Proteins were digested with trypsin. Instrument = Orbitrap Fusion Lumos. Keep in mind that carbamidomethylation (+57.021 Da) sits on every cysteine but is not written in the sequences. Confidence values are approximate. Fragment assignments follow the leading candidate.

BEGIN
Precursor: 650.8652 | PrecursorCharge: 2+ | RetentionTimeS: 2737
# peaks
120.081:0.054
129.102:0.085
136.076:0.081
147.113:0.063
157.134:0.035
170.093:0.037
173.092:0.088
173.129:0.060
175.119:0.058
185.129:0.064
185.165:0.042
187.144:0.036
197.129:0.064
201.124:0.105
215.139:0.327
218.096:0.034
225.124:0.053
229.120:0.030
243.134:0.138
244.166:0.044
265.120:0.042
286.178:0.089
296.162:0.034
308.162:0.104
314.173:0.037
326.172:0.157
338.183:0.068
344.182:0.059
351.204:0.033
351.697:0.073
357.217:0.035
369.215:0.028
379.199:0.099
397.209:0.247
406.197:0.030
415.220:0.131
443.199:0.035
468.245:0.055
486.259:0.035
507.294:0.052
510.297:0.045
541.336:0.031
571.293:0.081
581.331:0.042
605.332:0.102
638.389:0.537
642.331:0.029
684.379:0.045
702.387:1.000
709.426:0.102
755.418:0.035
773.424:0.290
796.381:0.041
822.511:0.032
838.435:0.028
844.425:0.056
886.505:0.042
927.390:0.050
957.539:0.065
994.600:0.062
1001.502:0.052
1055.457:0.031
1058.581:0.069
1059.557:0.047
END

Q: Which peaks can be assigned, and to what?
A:
| m/z | ion |
|---|---|
| 605.332 | y5 |
| 702.387 | y6 +P |
| 351.697 | y6^2 |
| 773.424 | y7 +A |
| 886.505 | y8 +L |
| 957.539 | y9 +A |
| 243.134 | b2 +EI |
| 344.182 | b3 +T |
| 415.220 | b4 +A |
| 541.336 | y5-CH4SO |
| 638.389 | y6-CH4SO |
| 684.379 | y6-H2O |
| 709.426 | y7-CH4SO |
| 755.418 | y7-H2O |
| 822.511 | y8-CH4SO |
| 994.600 | y10-CH4SO |
| 225.124 | b2-H2O |
| 326.172 | b3-H2O |
| 397.209 | b4-H2O |
| 510.297 | b5-H2O |
| 581.331 | b6-H2O |
| 215.139 | a2 |
| 157.134 | int(AL-CO) |
| 173.092 | int(TA) |
| 185.129 | int(AL) |
| 286.178 | int(ITA) |
| 296.162 | int(PPT) |
| 357.217 | int(TALA) |
| 443.199 | int(PPTM(ox)) |
| 571.293 | int(PPTM(ox)K) |

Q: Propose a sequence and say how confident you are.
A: {"EITALAPPTM(ox)KI": "almost certain"}